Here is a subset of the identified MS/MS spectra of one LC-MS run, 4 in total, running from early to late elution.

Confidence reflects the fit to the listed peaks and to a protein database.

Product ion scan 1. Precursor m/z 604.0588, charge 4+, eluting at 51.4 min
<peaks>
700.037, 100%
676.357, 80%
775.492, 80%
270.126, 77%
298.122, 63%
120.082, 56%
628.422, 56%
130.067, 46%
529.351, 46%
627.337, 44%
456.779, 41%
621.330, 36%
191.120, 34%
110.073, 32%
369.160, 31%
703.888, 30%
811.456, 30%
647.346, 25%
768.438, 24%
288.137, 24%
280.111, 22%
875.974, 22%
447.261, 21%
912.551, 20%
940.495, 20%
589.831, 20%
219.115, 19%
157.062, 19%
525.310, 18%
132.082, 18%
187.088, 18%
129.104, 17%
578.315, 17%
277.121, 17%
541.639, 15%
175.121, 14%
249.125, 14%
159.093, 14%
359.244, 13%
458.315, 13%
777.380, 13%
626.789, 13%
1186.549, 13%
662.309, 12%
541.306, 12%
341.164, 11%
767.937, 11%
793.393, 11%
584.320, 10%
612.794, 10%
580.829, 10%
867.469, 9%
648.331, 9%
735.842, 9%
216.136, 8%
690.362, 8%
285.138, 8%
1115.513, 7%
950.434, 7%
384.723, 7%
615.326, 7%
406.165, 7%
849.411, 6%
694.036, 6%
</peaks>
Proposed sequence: EWAFEESKIDEHHFVAVALR, firm, 99%
Fragment annotation:
<peaks>
700.037, 100% [y18^3]
676.357, 80% [y17^3]
775.492, 80% [y7]
270.126, 77% [?]
298.122, 63% [b2-H2O]
120.082, 56% [F immonium]
628.422, 56% [y6]
130.067, 46% [?]
529.351, 46% [y5]
627.337, 44% [y16^3]
456.779, 41% [y8^2]
621.330, 36% [?]
191.120, 34% [internal AF-CO]
110.073, 32% [H immonium]
369.160, 31% [b3-H2O]
703.888, 30% [y12^2]
811.456, 30% [y14^2]
647.346, 25% [y11^2]
768.438, 24% [?]
288.137, 24% [a2]
280.111, 22% [?]
875.974, 22% [y15^2]
447.261, 21% [?]
912.551, 20% [y8]
940.495, 20% [y16^2]
589.831, 20% [y10^2]
219.115, 19% [internal AF]
157.062, 19% [?]
525.310, 18% [y9^2]
132.082, 18% [?]
187.088, 18% [?]
129.104, 17% [?]
578.315, 17% [?]
277.121, 17% [internal FE]
541.639, 15% [y14^3+i]
175.121, 14% [y1]
249.125, 14% [internal FE-CO]
159.093, 14% [W immonium]
359.244, 13% [y3]
458.315, 13% [y4]
777.380, 13% [?]
626.789, 13% [?]
1186.549, 13% [?]
662.309, 12% [?]
541.306, 12% [y14^3]
341.164, 11% [?]
767.937, 11% [y13^2]
793.393, 11% [?]
584.320, 10% [y15^3]
612.794, 10% [?]
580.829, 10% [y10-H2O^2]
867.469, 9% [y15-NH3^2]
648.331, 9% [?]
735.842, 9% [?]
216.136, 8% [internal SK]
690.362, 8% [?]
285.138, 8% [internal HF]
1115.513, 7% [?]
950.434, 7% [?]
384.723, 7% [?]
615.326, 7% [?]
406.165, 7% [internal FEE]
849.411, 6% [?]
694.036, 6% [?]
</peaks>

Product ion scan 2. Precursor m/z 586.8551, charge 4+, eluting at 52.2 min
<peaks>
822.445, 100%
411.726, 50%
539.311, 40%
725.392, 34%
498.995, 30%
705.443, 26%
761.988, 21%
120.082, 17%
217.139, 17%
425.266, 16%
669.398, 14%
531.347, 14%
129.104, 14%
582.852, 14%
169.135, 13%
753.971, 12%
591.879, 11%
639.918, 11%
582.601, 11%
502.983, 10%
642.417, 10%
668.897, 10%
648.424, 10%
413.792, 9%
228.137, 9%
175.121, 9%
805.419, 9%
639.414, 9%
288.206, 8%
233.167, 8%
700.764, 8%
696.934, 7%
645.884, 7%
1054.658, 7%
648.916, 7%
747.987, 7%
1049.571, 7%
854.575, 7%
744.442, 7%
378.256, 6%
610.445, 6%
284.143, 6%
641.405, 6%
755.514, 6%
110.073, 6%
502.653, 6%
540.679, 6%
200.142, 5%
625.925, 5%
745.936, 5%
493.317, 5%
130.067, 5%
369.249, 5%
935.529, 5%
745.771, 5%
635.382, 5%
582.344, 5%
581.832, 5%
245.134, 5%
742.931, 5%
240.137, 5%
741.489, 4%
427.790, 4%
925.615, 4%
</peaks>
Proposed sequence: LMIRKLVAEKLNIPWNHIR, firm, 99%
Fragment annotation:
<peaks>
822.445, 100% [y6]
411.726, 50% [y6^2]
539.311, 40% [y4]
725.392, 34% [y5]
498.995, 30% [?]
705.443, 26% [b12^2]
761.988, 21% [b13^2]
120.082, 17% [?]
217.139, 17% [a2]
425.266, 16% [y3]
669.398, 14% [?]
531.347, 14% [?]
129.104, 14% [?]
582.852, 14% [precursor-NH3^4+i]
169.135, 13% [?]
753.971, 12% [?]
591.879, 11% [b10^2]
639.918, 11% [b11-H2O^2+i]
582.601, 11% [precursor-NH3^4]
502.983, 10% [?]
642.417, 10% [b5]
668.897, 10% [?]
648.424, 10% [b11^2]
413.792, 9% [?]
228.137, 9% [internal LN]
175.121, 9% [y1]
805.419, 9% [y6-NH3]
639.414, 9% [b11-H2O^2]
288.206, 8% [y2]
233.167, 8% [?]
700.764, 8% [y17^3]
696.934, 7% [b12-NH3^2]
645.884, 7% [y10^2]
1054.658, 7% [b9]
648.916, 7% [?]
747.987, 7% [?]
1049.571, 7% [y8]
854.575, 7% [b7]
744.442, 7% [y18^3]
378.256, 6% [b6^2]
610.445, 6% [?]
284.143, 6% [internal PW]
641.405, 6% [?]
755.514, 6% [?]
110.073, 6% [H immonium]
502.653, 6% [?]
540.679, 6% [b14^3]
200.142, 5% [internal LN-CO]
625.925, 5% [?]
745.936, 5% [?]
493.317, 5% [?]
130.067, 5% [?]
369.249, 5% [b6-H2O^2]
935.529, 5% [y7]
745.771, 5% [?]
635.382, 5% [?]
582.344, 5% [?]
581.832, 5% [y9^2]
245.134, 5% [b2]
742.931, 5% [?]
240.137, 5% [?]
741.489, 4% [?]
427.790, 4% [b7^2]
925.615, 4% [b8]
</peaks>

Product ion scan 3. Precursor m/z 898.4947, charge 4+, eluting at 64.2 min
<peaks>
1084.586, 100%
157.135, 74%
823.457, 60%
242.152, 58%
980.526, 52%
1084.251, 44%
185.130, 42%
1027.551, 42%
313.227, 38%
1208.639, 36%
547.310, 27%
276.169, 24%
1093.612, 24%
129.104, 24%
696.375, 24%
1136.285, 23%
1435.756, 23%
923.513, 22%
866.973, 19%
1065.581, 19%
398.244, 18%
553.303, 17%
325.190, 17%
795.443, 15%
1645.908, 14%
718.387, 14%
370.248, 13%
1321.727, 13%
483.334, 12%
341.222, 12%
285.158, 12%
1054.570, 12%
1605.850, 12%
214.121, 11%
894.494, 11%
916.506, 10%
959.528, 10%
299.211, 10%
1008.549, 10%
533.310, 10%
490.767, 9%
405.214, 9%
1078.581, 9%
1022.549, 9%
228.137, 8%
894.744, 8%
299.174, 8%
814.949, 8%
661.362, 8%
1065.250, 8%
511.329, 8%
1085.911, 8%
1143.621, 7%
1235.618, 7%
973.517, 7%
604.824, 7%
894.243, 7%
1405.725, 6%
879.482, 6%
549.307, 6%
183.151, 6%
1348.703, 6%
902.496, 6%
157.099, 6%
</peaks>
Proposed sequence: AIGVGLGFELQRLEFDLSPLNLDIGQVYKETR, firm, 99%
Fragment annotation:
<peaks>
1084.586, 100% [y28^3+i]
157.135, 74% [a2]
823.457, 60% [y14^2]
242.152, 58% [b3]
980.526, 52% [y8]
1084.251, 44% [y28^3]
185.130, 42% [b2]
1027.551, 42% [y26^3]
313.227, 38% [a4]
1208.639, 36% [y10]
547.310, 27% [y9^2]
276.169, 24% [y2]
1093.612, 24% [y9]
129.104, 24% [internal GV-CO]
696.375, 24% [y5]
1136.285, 23% [y30^3]
1435.756, 23% [y12]
923.513, 22% [y16^2]
866.973, 19% [y15^2]
1065.581, 19% [y27^3+i]
398.244, 18% [b5]
553.303, 17% [internal PLNLD]
325.190, 17% [internal PLN]
795.443, 15% [y6]
1645.908, 14% [y14]
718.387, 14% [y12^2]
370.248, 13% [a5]
1321.727, 13% [y11]
483.334, 12% [a6]
341.222, 12% [b4]
285.158, 12% [internal GQV]
1054.570, 12% [y18^2]
1605.850, 12% [?]
214.121, 11% [internal GVG]
894.494, 11% [precursor-NH3^4+i]
916.506, 10% [y23^3]
959.528, 10% [y24^3]
299.211, 10% [?]
1008.549, 10% [y25^3]
533.310, 10% [y4]
490.767, 9% [y8^2]
405.214, 9% [y3]
1078.581, 9% [?]
1022.549, 9% [?]
228.137, 8% [internal LN]
894.744, 8% [precursor-NH3^4+2i]
299.174, 8% [internal IGQ]
814.949, 8% [y14-NH3^2]
661.362, 8% [y11^2]
1065.250, 8% [y27^3]
511.329, 8% [b6]
1085.911, 8% [?]
1143.621, 7% [?]
1235.618, 7% [?]
973.517, 7% [?]
604.824, 7% [y10^2]
894.243, 7% [precursor-NH3^4]
1405.725, 6% [?]
879.482, 6% [?]
549.307, 6% [y14^3]
183.151, 6% [?]
1348.703, 6% [?]
902.496, 6% [?]
157.099, 6% [internal GV]
</peaks>

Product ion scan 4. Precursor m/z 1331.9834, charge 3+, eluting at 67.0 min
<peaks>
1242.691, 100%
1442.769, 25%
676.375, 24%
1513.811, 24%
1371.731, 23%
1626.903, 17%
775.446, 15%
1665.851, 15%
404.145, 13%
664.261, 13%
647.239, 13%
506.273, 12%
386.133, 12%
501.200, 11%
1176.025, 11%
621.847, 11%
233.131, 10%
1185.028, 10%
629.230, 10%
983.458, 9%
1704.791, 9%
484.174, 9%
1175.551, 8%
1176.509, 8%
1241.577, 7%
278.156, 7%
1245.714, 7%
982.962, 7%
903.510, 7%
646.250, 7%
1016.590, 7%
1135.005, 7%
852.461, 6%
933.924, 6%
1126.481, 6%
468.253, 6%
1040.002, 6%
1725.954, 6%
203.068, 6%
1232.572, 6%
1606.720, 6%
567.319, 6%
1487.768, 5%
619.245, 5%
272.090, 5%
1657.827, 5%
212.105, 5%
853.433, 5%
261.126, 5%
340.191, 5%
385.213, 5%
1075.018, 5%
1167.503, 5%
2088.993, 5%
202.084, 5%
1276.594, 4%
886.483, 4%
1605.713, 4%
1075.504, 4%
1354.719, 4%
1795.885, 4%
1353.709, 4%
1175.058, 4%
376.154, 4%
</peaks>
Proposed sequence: DSSNPYPNFNFNISHQGDYAVLAAEPELQVGIDIMK, good, 90%
Fragment annotation:
<peaks>
1242.691, 100% [y11]
1442.769, 25% [y13]
676.375, 24% [y6]
1513.811, 24% [y14]
1371.731, 23% [y12]
1626.903, 17% [y15]
775.446, 15% [y7]
1665.851, 15% [y30^2]
404.145, 13% [b4]
664.261, 13% [b6]
647.239, 13% [b6-NH3]
506.273, 12% [y4]
386.133, 12% [b4-H2O]
501.200, 11% [b5]
1176.025, 11% [b21-NH3^2]
621.847, 11% [y11^2]
233.131, 10% [?]
1185.028, 10% [?]
629.230, 10% [?]
983.458, 9% [?]
1704.791, 9% [?]
484.174, 9% [b5-NH3]
1175.551, 8% [?]
1176.509, 8% [?]
1241.577, 7% [?]
278.156, 7% [y2]
1245.714, 7% [?]
982.962, 7% [?]
903.510, 7% [y8]
646.250, 7% [b6-H2O]
1016.590, 7% [y9]
1135.005, 7% [b20^2]
852.461, 6% [?]
933.924, 6% [?]
1126.481, 6% [b20-NH3^2]
468.253, 6% [internal PELQ]
1040.002, 6% [?]
1725.954, 6% [y16]
203.068, 6% [b2]
1232.572, 6% [b22-NH3^2]
1606.720, 6% [?]
567.319, 6% [internal PELQV]
1487.768, 5% [?]
619.245, 5% [?]
272.090, 5% [b3-H2O]
1657.827, 5% [?]
212.105, 5% [internal NP]
853.433, 5% [?]
261.126, 5% [y2-NH3]
340.191, 5% [internal PEL]
385.213, 5% [internal LAAE]
1075.018, 5% [?]
1167.503, 5% [?]
2088.993, 5% [?]
202.084, 5% [internal SN]
1276.594, 4% [b23^2]
886.483, 4% [y8-NH3]
1605.713, 4% [?]
1075.504, 4% [?]
1354.719, 4% [y12-NH3]
1795.885, 4% [y32^2]
1353.709, 4% [y12-H2O]
1175.058, 4% [?]
376.154, 4% [?]
</peaks>

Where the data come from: Source organism: Homo sapiens. Protease used: trypsin. Fragmentation technique: HCD.